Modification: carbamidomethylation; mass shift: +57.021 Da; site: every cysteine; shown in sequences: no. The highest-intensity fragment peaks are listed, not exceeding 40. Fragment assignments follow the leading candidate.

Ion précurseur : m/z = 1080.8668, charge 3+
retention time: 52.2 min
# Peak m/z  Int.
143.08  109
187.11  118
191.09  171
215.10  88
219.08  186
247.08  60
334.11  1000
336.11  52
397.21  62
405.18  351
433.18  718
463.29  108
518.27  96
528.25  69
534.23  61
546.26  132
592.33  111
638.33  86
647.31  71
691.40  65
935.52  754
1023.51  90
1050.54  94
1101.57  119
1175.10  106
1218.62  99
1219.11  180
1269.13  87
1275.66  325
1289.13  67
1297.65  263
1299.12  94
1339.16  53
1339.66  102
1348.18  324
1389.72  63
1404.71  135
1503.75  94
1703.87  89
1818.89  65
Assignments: 187.11 int(DV-CO), 191.09 a2, 215.10 int(DV), 219.08 b2, 247.08 int(MD), 334.11 b3, 405.18 a4, 433.18 b4, 463.29 y4, 518.27 a5, 528.25 b5-H2O, 546.26 b5, 592.33 y5, 638.33 y11++, 647.31 b6, 691.40 y6, 935.52 y8, 1023.51 y18++, 1050.54 y9, 1101.57 y20++, 1175.10 y21++, 1218.62 y22++, 1219.11 y22++ M+1, 1269.13 y23++, 1275.66 y11, 1289.13 y24-NH3++, 1297.65 y24++, 1339.16 y25-H2O++, 1339.66 y25-NH3++, 1348.18 y25++, 1389.72 y12, 1404.71 y26++, 1503.75 y13, 1703.87 y15, 1818.89 y16
Top candidate: SMDVITGTSFGVNIDSLNNPQDPFVESTKK - confident
Modifications: none
Calculated mass: 3239.5656 Da
Precursor mass error: +4.0 ppm
Cleavages seen: 20 of 29
Source protein: Cytochrome P450 3A5 (CYP3A5, P20815)
Protein positions: 180-209
Precursor neutral mass: 3239.579 Da
Order not fixed by the main ion series: S1-M2, G11-V12, N13-I14, S16-L17, P20-Q21, P23-F24, S27-K30

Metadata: The sample comes from Homo sapiens. Dissociation method: HCD.